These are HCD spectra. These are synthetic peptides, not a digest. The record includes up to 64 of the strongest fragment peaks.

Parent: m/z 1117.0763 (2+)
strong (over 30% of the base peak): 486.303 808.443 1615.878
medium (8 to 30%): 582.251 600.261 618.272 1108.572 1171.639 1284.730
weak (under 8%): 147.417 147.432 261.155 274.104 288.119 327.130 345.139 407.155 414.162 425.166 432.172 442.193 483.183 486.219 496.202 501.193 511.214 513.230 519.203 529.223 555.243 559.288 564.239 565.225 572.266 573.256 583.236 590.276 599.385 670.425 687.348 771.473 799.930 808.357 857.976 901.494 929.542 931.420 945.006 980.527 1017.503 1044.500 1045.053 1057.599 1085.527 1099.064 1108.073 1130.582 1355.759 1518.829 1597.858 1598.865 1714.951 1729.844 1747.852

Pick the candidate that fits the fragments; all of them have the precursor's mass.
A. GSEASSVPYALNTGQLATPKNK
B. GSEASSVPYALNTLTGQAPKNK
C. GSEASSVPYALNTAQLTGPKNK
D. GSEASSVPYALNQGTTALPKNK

D (GSEASSVPYALNQGTTALPKNK). Matched b and y ions stand at 22 for A, 21 for B, 21 for C and 25 for D.

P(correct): 99%
Matched peaks: y2 (261.155), y4 (486.303), y5 (599.385), y6 (670.425), y7 (771.473), y9 (929.542), y10 (1057.599), y11 (1171.639), y12 (1284.730), y13 (1355.759), y14 (1518.829), y15 (1615.878), y15 2+ (808.443), y16 (1714.951), y16 2+ (857.976), y17 2+ (901.494), y18 2+ (945.006), y19 2+ (980.527), y20 2+ (1045.053), b3 (274.104), b4 (345.139), b5 (432.172), b6 (519.203), b7 (618.272), b18 (1747.852), y15-H2O (1597.858), y15-NH3 (1598.865), y15-NH3 2+ (799.930), b4-H2O (327.130), b5-H2O (414.162), b6-H2O (501.193), b7-H2O (600.261), b10-H2O (931.420), b11-H2O (1044.500), b18-H2O (1729.844), a7 (590.276), precursor-H2O 2+ (1108.073), precursor-NH3 2+ (1108.572), SEA internal (288.119), PYALN internal (559.288), PYALNQ internal (687.348)